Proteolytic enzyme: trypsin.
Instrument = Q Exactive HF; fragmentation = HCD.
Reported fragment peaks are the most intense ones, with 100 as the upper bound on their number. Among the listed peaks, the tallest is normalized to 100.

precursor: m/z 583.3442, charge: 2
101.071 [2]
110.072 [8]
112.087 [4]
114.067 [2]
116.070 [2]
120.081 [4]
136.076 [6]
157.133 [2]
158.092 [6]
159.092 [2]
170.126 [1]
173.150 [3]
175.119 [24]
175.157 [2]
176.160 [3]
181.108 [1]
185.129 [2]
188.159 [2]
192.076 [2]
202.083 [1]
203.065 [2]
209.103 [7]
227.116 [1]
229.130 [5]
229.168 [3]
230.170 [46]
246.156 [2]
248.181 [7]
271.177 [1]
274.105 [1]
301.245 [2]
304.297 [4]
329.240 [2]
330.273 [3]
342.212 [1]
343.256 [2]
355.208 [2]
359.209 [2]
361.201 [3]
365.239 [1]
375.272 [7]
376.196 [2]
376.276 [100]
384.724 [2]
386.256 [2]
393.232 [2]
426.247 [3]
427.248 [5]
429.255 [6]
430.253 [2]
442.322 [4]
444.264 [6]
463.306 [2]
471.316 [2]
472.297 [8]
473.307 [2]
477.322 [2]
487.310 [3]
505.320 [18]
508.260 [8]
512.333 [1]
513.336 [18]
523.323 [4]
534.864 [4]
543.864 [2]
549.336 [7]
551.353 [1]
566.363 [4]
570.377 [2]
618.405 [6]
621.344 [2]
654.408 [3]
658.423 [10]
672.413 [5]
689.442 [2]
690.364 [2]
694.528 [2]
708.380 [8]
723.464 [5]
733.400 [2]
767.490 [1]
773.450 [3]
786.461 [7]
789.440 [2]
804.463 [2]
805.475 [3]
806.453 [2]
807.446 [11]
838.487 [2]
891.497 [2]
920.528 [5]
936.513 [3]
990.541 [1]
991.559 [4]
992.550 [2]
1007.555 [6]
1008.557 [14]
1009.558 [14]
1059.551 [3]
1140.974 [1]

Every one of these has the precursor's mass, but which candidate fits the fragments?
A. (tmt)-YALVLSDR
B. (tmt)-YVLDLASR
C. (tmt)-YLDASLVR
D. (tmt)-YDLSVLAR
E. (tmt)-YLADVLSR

D, namely (tmt)-YDLSVLAR. b and y ions matched: 4 for A, 4 for B, 5 for C, 11 for D and 4 for E.

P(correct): 99%
Fragment assignments: 112.09 imm(R-NH3), 136.08 imm(Y), 158.09 y1-NH3, 175.12 y1, 229.13 y2-NH3, 230.17 tag ion, 246.16 y2, 342.21 y3-NH3, 365.24 a1, 393.23 b1, 508.26 b2, 621.34 b3, 658.42 y6, 690.36 b4-H2O, 708.38 b4, 773.45 y7, 789.44 b5-H2O, 807.45 b5, 920.53 b6, 991.56 b7